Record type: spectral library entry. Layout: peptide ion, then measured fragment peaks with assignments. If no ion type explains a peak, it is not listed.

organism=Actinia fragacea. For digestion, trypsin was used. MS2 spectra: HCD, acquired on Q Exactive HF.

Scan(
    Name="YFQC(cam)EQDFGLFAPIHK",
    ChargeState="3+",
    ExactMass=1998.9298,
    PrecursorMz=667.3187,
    Mz=np.array([101.072,102.055,110.072,120.081,129.103,130.087,133.043,136.076,147.113,266.162,283.145,284.172,311.140,348.204,418.140,439.198,476.299,494.308,533.168,565.346,712.414,882.518,971.355,1029.588,1144.618]),
    height=np.array([0.22,0.09,0.10,1.00,0.18,0.05,0.17,0.42,0.18,0.10,0.30,0.21,0.07,0.05,0.08,0.10,0.05,0.35,0.07,0.20,0.33,0.22,0.08,0.07,0.04]),
    ion=["imm. Q","imm. E","imm. H","imm. F","y1-H2O","y1-NH3","imm. C(cam)","imm. Y","y1","y2-H2O","a2","y2","b2","int PIH","int QC(cam)E","b3","y4-H2O","y4","int C(cam)EQD","y5","y6","y8","b7","y9","y10"]
)
Probability: 0.99

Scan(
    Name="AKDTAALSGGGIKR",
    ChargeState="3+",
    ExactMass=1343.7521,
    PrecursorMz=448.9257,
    Mz=np.array([112.087,115.087,143.082,145.061,145.098,157.134,158.093,173.092,173.129,175.119,183.113,185.129,189.087,199.072,200.140,201.124,217.082,237.163,244.130,265.674,270.109,286.188,288.119,294.185,297.156,303.214,315.167,337.701,359.156,394.243,416.214,416.298,425.246,429.761,465.279,469.241,473.320,487.251,515.804,530.295,530.340,540.277,558.288,564.313,570.336,573.318,587.362,656.383,657.373,671.374,674.394,769.467,787.478,858.516,929.553]),
    height=np.array([0.03,0.03,0.03,0.02,0.02,0.05,0.02,0.07,0.03,0.24,0.05,0.04,0.06,0.10,0.12,0.03,0.07,0.04,0.10,0.11,0.20,0.03,0.21,0.20,0.02,0.07,0.09,0.30,0.25,0.09,0.04,0.04,0.04,0.09,0.05,0.03,0.06,0.10,0.05,0.02,0.17,0.07,0.26,0.03,0.04,0.11,0.54,0.04,0.04,0.06,1.00,0.02,0.24,0.15,0.04]),
    ion=["imm. R-NH3","int AA-CO","int AA","int SG","int TA-CO","int AL-CO","y1-NH3","int TA","int LS-CO","y1","b2-NH3","int AL","int DT-CO","int DT-H2O","b2","int LS","int DT","y4++","b5++","y5++","int DTA-H2O","y2-NH3","int DTA","y6++","b3-H2O","y2","b3","y7++","int DTAA","y8++","b4","y3","y13+++","y9++","y10++","b5-H2O","y4","b5","y11++","a6","y5","b6-H2O","b6","y12-H2O++","y6-NH3","y12++","y6","y7-H2O","y7-NH3","b7","y7","y8-H2O","y8","y9","y10"]
)
Probability: 0.99

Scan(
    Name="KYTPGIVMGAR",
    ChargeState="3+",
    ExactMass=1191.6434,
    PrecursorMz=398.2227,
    Mz=np.array([101.071,104.053,112.087,129.066,136.076,155.082,158.093,175.119,189.070,203.122,217.613,229.129,231.116,246.157,256.129,260.107,267.147,268.166,286.151,292.166,303.178,362.171,367.234,369.213,393.215,417.191,434.218,516.260,519.291,529.276,533.287,547.288,632.376,642.361,660.372,759.438]),
    height=np.array([0.05,0.22,0.04,0.05,0.11,0.07,0.13,0.32,0.05,0.12,0.04,0.05,0.04,0.04,0.03,0.04,0.02,0.16,0.13,0.07,0.64,0.02,0.03,0.05,0.07,0.10,1.00,0.02,0.02,0.11,0.42,0.28,0.06,0.09,0.29,0.06]),
    ion=["int GA-CO","imm. M","imm. R-NH3","int GA","imm. Y","int PG","y1-NH3","y1","int MG","int VM-CO","y4++","y2-NH3","int VM","y2","int TPG","int MGA","y5++","int PGI","y3-NH3","b2","y3","int YTP","int PGIV","int TPGI","b3","y4-NH3","y4","y5-NH3","a5","b5-H2O","y5","b5","a6","b6-H2O","b6","b7"]
)
Probability: 0.99

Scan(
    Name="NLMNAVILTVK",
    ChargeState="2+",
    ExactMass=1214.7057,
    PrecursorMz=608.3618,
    Mz=np.array([104.053,129.103,130.087,147.113,173.129,183.113,185.165,186.087,197.129,199.181,200.140,201.124,211.108,213.160,215.140,227.176,228.135,246.091,246.182,285.156,317.128,328.223,342.149,347.229,359.175,398.240,416.196,430.213,442.303,460.313,544.257,573.397,672.466,743.501,840.522,857.546,988.585]),
    height=np.array([0.18,0.07,0.05,0.09,0.03,0.15,0.02,0.03,0.02,0.07,1.00,0.12,0.03,0.03,0.03,0.05,0.36,0.04,0.05,0.08,0.06,0.02,0.03,0.12,0.14,0.07,0.05,0.02,0.02,0.13,0.03,0.16,0.11,0.10,0.02,0.28,0.33]),
    ion=["imm. M","y1-H2O","y1-NH3","y1","int TV-CO","int TV-H2O","int VI-CO","int NA","int LT-H2O","int IL-CO","a2","int TV","b2-NH3","int VI","int LT","int IL","b2","int MN","y2","int NAV","int MNA","y6-NH3++","b3-NH3","y3","b3","int NAVI","int MNAV","int LMNA","y4-H2O","y4","b5","y5","y6","y7","y8-NH3","y8","y9"]
)
Probability: 0.99

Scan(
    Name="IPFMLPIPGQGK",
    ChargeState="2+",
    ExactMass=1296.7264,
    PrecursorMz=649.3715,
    Mz=np.array([101.072,104.053,120.081,129.103,130.087,147.113,183.150,186.124,204.135,211.145,217.134,245.129,251.122,279.116,283.141,314.183,315.166,332.193,340.163,340.202,342.186,348.707,358.213,376.169,389.214,392.200,461.259,469.240,486.268,489.254,493.276,574.341,586.308,592.827,599.352,602.338,671.395,696.404,699.389,809.488,812.473,940.527,1087.597,1184.641]),
    height=np.array([0.05,0.04,0.18,0.05,0.02,0.05,0.14,0.01,0.06,0.17,0.17,0.32,0.03,0.06,0.07,0.01,0.03,0.02,0.02,0.01,0.02,0.02,0.11,0.40,0.03,0.02,0.14,0.03,1.00,0.27,0.02,0.05,0.02,0.04,0.04,0.06,0.02,0.61,0.04,0.18,0.02,0.13,0.14,0.03]),
    ion=["imm. Q","imm. M","imm. F","y1-H2O","y1-NH3","y1","a2","y2-H2O","y2","b2","int PF-CO","int PF","int FM-CO","int FM","int PGQ","y3-H2O","y3-NH3","y3","int PGQG","b3-H2O","int MLP","y7++","b3","int PFM","y4","int FML","a4","y5-NH3","y5","b4","int PIPGQ","a5","int PFMLP","y11++","y6","b5","a6","y7","b6","y8","b7","y9","y10","y11"]
)
Probability: 0.99